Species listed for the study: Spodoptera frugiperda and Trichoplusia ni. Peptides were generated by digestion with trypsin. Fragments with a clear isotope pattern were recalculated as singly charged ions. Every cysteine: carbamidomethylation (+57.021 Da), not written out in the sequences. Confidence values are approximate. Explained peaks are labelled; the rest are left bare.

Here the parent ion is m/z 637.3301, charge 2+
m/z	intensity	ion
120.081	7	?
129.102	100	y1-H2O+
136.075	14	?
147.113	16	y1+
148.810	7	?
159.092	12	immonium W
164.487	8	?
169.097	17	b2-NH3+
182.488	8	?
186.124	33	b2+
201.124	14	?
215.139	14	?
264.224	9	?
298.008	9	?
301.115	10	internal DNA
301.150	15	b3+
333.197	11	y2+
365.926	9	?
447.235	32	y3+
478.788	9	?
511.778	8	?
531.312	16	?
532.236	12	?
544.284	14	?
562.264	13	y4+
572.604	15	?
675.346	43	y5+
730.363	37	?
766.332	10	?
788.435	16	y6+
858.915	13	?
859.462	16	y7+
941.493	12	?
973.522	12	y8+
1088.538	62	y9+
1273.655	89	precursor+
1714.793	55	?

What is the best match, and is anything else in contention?
GKDNALLDNWK - firm

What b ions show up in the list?
b2 and b3.

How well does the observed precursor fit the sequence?
Theoretical m/z = 637.3304, thus error = -0.5 ppm.

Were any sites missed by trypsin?
Total missed: 1 (after K2).